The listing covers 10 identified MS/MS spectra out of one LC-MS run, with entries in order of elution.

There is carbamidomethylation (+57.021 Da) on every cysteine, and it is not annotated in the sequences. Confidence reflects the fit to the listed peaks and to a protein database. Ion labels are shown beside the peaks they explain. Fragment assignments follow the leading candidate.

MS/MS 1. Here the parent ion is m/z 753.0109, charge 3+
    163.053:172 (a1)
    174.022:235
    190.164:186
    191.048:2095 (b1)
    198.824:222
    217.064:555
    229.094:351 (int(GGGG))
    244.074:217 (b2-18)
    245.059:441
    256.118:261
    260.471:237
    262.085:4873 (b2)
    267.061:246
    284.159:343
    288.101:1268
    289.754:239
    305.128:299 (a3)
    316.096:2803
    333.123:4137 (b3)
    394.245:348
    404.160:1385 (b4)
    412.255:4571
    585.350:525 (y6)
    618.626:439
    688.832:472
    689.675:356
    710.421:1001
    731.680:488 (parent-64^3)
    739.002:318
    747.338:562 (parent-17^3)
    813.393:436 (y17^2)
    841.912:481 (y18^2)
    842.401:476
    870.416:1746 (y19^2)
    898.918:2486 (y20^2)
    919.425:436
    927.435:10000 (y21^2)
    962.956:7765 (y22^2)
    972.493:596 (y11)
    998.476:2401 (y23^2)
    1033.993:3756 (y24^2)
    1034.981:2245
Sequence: [+43.0058]-M[+15.9949]AAAGGGGGGGRYYGGGSEGGRAPK
ID confidence: good, 90%
Chemical formula: C91H141N33O33S
Calculated monoisotopic mass: 2256.0090 Da
Precursor mass error: +0.8 ppm
Matched intensity: 72%

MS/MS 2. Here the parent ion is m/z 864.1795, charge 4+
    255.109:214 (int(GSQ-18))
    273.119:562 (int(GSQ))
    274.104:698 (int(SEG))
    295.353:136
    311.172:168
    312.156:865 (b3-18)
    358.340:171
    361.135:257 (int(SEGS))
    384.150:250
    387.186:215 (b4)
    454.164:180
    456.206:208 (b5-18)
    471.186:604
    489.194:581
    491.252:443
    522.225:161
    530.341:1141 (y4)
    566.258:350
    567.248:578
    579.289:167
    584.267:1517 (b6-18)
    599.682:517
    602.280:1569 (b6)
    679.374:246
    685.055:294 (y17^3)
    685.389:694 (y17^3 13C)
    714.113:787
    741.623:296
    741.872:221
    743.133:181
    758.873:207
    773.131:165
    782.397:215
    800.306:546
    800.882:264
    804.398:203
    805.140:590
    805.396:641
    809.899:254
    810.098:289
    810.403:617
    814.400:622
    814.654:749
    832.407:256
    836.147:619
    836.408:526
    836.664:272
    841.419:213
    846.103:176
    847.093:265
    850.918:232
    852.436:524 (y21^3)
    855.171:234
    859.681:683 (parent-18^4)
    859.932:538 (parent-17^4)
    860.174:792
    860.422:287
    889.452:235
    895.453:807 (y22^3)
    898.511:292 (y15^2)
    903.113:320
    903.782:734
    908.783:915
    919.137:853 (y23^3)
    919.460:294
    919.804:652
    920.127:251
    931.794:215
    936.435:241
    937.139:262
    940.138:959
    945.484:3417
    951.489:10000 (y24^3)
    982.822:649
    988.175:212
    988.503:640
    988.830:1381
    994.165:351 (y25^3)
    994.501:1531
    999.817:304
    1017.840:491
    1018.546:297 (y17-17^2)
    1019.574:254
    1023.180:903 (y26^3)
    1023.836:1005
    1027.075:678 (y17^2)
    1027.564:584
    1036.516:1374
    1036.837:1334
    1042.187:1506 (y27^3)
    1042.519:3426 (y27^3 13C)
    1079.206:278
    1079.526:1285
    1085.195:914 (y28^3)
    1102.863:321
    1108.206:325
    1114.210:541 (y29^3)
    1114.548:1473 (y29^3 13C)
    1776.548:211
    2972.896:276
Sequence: LSEGSQPAEEEEDQETPSRNLRVRADRNLK
ID confidence: good, 90%
Chemical formula: C140H233N47O55
Calculated monoisotopic mass: 3452.6880 Da
Precursor mass error: +0.3 ppm
Matched intensity: 47%

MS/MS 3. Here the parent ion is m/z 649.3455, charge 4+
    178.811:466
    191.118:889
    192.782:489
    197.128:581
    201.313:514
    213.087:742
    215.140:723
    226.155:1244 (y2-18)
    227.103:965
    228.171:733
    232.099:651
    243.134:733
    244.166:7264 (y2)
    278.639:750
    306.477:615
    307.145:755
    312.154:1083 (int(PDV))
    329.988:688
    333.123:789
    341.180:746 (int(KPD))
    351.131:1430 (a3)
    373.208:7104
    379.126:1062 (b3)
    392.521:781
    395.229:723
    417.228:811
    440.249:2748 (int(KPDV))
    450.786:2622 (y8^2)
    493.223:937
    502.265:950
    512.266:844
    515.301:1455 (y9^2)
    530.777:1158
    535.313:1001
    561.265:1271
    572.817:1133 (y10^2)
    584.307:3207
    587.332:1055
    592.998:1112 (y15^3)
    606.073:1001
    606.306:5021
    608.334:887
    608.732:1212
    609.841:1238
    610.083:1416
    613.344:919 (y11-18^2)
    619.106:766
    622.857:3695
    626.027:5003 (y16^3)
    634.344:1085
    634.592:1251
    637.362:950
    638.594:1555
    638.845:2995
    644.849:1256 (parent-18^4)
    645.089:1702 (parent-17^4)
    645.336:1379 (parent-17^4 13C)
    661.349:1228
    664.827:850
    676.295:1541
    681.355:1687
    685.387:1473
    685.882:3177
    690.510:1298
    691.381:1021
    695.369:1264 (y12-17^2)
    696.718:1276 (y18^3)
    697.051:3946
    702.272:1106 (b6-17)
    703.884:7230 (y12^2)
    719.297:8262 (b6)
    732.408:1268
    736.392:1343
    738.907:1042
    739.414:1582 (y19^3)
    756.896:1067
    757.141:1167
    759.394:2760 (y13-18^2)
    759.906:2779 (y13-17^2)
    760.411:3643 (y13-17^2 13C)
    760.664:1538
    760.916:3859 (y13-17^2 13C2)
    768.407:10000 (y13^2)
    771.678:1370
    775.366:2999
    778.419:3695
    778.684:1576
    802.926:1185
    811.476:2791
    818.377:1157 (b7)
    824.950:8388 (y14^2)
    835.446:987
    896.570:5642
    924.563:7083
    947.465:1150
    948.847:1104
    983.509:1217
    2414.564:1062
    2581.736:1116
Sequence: [+43.0058]-DGYKPDVKIEYVDETGRKLTPK
ID confidence: firm, 99%
Chemical formula: C115H184N30O38
Calculated monoisotopic mass: 2593.3388 Da
Precursor mass error: +5.4 ppm
Matched intensity: 44%

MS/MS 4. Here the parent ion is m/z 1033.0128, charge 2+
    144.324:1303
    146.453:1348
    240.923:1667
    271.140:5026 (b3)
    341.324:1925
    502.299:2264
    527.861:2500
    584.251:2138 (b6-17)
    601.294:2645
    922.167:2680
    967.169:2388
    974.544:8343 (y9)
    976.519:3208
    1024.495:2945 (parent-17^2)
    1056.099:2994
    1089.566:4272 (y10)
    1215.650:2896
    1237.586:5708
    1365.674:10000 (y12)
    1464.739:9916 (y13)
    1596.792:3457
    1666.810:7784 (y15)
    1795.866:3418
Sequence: NGVQAMVEFDSVQSAQRAK
ID confidence: good, 90%
Chemical formula: C86H141N27O30S
Calculated monoisotopic mass: 2064.0058 Da
Precursor mass error: +2.5 ppm
Matched intensity: 56%

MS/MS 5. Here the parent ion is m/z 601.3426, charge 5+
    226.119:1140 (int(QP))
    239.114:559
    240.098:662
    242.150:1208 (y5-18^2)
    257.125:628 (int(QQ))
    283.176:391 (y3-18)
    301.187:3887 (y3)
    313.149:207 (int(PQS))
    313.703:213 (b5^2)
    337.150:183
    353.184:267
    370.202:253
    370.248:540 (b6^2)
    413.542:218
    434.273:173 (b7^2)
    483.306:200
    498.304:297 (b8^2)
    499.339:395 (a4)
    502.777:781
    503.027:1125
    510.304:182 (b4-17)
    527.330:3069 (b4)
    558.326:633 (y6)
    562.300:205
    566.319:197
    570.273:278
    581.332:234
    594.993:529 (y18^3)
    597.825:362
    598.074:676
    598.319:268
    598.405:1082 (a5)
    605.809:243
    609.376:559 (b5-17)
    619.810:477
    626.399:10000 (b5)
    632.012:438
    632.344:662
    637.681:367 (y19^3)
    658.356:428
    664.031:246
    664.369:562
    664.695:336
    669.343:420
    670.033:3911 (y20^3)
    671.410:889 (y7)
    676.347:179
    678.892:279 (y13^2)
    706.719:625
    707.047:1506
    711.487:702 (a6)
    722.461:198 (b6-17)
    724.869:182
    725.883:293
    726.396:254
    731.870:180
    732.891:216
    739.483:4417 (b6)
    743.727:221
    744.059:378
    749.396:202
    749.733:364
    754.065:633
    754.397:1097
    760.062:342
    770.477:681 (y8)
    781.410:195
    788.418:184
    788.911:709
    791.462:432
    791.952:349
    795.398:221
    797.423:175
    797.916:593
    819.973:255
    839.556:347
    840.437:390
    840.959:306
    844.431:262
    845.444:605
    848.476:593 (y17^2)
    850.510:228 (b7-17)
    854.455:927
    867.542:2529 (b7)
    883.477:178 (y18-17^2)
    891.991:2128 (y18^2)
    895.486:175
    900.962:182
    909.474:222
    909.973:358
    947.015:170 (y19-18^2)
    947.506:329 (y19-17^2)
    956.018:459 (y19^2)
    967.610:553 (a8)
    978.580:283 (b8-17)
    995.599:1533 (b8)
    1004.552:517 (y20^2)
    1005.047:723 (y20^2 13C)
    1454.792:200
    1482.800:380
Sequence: [+43.0058]-RITLVLQQPQSGGPQGHRHVVLGSLPGK
ID confidence: firm, 99%
Chemical formula: C131H220N44O37
Calculated monoisotopic mass: 3001.6686 Da
Precursor mass error: +2.7 ppm
Matched intensity: 66%

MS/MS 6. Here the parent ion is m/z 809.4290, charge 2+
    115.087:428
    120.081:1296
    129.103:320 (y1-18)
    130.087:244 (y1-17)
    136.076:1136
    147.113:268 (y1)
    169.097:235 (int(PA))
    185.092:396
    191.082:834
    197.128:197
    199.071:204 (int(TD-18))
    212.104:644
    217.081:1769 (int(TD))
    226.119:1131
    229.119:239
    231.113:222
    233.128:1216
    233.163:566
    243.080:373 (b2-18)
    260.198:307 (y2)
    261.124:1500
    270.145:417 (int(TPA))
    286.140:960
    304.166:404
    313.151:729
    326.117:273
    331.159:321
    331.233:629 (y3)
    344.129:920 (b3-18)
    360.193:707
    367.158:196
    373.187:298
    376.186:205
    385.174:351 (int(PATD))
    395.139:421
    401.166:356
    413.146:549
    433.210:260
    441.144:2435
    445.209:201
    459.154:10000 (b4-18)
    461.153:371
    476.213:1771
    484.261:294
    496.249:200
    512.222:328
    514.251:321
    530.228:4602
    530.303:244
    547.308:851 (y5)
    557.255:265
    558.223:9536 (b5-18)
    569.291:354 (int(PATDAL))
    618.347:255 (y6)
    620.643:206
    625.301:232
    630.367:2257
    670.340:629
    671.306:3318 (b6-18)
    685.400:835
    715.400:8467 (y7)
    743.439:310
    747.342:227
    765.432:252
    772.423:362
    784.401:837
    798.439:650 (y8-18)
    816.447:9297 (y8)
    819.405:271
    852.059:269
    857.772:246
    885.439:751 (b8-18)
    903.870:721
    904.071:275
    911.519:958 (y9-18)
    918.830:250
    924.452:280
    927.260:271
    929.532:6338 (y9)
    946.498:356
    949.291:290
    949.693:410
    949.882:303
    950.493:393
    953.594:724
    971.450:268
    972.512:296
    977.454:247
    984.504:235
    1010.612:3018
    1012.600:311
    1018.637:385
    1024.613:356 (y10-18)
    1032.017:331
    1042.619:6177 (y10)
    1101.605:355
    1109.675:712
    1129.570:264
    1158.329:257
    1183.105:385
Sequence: Q[+0.9840]MTDVLLTPATDALK
ID confidence: firm, 99%
Chemical formula: C70H120N16O25S
Calculated monoisotopic mass: 1616.8331 Da
Precursor mass error: +6.4 ppm
Matched intensity: 59%

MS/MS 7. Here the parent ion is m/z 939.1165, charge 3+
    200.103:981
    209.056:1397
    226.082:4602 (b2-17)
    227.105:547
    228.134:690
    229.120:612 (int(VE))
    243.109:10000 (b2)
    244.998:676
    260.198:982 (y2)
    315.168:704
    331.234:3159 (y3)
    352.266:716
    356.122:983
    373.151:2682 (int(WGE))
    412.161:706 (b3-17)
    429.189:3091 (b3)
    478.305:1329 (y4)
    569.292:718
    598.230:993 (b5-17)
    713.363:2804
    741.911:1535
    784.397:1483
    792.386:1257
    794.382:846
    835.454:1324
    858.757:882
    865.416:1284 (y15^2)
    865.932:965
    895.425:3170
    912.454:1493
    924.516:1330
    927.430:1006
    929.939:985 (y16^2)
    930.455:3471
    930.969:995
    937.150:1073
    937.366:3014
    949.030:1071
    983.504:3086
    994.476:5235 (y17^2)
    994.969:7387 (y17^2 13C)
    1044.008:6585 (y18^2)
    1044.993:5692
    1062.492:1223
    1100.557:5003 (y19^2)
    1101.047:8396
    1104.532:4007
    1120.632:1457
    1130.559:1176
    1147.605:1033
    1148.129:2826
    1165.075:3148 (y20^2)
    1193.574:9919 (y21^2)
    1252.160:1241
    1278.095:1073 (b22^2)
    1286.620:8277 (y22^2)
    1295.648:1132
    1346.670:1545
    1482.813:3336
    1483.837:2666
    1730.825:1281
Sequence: NQWGEIVEEFNFPRSCSNAAFALK with an M+1 precursor
ID confidence: good, 90%
Chemical formula: C126H184N34O38S
Calculated monoisotopic mass: 2813.3231 Da
Matched intensity: 51%

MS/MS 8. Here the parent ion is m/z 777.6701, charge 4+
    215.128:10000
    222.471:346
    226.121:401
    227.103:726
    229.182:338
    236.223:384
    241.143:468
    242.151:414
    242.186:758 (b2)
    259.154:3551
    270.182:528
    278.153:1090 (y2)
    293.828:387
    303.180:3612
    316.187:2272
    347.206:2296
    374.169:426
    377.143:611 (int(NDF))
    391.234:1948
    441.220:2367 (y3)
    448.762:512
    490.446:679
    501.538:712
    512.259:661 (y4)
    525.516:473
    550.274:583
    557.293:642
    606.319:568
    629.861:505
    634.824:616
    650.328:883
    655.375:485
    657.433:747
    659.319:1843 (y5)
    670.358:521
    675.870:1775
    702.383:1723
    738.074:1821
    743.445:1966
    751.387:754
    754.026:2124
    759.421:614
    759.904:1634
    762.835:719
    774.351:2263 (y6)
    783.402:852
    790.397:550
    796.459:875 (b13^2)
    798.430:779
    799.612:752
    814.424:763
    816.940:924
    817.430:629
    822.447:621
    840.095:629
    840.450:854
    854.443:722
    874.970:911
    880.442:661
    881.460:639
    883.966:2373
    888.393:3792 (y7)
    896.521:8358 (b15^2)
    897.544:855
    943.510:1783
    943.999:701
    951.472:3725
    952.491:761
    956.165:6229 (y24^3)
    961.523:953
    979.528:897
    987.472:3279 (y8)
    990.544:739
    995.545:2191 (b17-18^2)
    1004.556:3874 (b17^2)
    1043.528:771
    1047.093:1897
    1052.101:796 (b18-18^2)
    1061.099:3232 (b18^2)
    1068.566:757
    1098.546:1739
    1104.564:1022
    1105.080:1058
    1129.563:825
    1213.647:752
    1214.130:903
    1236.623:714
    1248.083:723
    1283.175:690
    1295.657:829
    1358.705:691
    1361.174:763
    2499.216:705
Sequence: LKPLEVELRRLEDLSESIVNDFAYMK
ID confidence: good, 90%
Chemical formula: C139H227N35O43S
Calculated monoisotopic mass: 3106.6373 Da
Precursor mass error: +4.5 ppm
Matched intensity: 33%

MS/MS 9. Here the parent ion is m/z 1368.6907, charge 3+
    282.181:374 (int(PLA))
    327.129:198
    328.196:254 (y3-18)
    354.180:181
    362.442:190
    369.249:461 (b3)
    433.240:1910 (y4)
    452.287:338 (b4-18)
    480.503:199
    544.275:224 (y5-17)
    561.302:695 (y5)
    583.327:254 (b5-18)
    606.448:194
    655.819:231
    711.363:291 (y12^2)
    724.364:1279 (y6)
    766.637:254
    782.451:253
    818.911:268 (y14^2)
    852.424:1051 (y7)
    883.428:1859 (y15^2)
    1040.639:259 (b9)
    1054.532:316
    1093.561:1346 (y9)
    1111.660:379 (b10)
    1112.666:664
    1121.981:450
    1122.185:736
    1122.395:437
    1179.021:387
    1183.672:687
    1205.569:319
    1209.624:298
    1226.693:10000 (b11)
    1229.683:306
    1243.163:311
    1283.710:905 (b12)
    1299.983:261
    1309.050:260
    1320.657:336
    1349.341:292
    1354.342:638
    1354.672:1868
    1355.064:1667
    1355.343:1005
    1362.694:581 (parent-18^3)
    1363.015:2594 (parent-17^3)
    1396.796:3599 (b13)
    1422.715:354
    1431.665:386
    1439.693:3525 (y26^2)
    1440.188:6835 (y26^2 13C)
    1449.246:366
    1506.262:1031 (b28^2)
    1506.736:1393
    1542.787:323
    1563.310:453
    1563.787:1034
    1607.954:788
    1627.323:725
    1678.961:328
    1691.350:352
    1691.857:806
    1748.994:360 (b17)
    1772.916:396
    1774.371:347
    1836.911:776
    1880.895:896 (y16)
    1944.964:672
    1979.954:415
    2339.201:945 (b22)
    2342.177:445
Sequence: [+43.0058]-VLLTMIARVADGLPLAASMQEDEQSGRDLQQYQSQAK
ID confidence: good, 90%
Chemical formula: C173H287N51O60S2
Calculated monoisotopic mass: 4103.0416 Da
Precursor mass error: +2.1 ppm
Matched intensity: 65%

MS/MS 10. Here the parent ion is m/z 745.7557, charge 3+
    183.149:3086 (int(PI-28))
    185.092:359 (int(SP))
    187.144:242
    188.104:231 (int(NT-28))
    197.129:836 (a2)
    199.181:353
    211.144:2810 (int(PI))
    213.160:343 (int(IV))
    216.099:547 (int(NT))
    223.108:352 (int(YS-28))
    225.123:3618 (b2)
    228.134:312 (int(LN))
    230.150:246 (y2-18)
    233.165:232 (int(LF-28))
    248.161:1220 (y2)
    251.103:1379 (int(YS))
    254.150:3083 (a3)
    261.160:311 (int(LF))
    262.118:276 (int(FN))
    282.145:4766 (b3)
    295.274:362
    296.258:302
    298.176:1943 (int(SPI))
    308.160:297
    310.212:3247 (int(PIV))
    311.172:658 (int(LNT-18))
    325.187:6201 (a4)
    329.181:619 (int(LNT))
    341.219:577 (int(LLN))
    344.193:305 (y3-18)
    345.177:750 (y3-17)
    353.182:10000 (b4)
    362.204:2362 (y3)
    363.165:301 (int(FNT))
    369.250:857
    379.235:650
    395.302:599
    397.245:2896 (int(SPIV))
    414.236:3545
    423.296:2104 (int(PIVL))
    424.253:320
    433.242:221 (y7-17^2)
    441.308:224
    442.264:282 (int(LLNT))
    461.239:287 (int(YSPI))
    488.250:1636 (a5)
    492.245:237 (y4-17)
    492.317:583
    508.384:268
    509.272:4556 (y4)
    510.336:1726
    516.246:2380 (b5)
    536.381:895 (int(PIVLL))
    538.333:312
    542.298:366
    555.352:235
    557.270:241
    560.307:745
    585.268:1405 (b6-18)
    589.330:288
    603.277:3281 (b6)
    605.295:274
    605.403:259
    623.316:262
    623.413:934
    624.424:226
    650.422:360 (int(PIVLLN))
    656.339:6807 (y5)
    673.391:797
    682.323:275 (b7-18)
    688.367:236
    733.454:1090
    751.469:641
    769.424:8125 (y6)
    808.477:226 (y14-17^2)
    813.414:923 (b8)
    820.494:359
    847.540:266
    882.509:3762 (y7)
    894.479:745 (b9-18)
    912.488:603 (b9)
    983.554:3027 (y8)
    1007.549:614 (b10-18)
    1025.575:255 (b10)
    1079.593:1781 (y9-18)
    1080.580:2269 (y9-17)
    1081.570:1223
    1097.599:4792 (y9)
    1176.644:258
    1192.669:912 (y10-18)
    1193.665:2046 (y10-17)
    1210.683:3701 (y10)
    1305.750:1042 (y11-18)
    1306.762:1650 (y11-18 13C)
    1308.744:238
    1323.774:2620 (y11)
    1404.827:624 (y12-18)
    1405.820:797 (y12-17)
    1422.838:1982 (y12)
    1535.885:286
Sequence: [-17.0265]-QLGAYSPIVLLNTLLFFNTK
ID confidence: firm, 99%
Chemical formula: C108H167N23O28
Calculated monoisotopic mass: 2234.2351 Da
Precursor mass error: +4.5 ppm
Matched intensity: 86%

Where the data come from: The material is from Homo sapiens. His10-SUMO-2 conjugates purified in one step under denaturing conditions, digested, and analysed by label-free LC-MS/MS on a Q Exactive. The protein sample was treated with trypsin for digestion. The method of fragmentation was HCD.